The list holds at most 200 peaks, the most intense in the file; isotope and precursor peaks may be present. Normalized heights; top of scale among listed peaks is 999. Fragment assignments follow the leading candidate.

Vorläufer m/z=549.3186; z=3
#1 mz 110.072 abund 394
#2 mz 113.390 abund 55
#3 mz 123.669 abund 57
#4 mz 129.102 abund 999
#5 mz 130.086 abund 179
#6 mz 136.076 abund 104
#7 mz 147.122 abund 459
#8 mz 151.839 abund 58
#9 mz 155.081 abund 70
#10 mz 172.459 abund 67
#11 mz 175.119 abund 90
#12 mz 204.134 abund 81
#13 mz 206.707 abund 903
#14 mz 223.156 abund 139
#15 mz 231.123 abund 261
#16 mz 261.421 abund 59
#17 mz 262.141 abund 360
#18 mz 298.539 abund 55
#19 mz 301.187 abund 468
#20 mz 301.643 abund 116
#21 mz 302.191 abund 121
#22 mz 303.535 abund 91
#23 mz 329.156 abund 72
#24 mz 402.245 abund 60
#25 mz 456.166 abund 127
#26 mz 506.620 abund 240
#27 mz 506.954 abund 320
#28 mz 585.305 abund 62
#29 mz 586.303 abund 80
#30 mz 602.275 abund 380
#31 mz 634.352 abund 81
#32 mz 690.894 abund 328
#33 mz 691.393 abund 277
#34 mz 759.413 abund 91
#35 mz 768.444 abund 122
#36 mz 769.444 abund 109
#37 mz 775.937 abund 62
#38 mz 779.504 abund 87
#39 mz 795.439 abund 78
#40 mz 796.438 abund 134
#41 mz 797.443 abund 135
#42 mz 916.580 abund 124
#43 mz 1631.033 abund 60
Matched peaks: 110.072 imm. H | 129.102 y1-H2O | 130.086 y1-NH3 | 262.141 y2 | 301.643 y6++ | 506.620 y14+++ | 506.954 y14+++ iso1 | 602.275 y6 | 634.352 y12++ | 690.894 y13++ | 691.393 y13++ iso1 | 759.413 y14++
Putative peptide: KHISRPLVLPGGEDK
Assignment confidence: 90%
Could also be: none found
Chemical formula: C73H124N22O21 | Calculated monoisotopic mass: 1644.9311 Da | Source protein: tRNA(Ile2) 2-agmatinylcytidine synthetase TiaS (tiaS, A0A5C0XU96) | Location: 405-419 | Taxon: Pyrococcus furiosus | Order taken from the database: S4-L9, P10-E13, D14-K15

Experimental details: Derived from Pyrococcus furiosus. Proteins were cut into peptides with trypsin. Acquired on Q Exactive HF.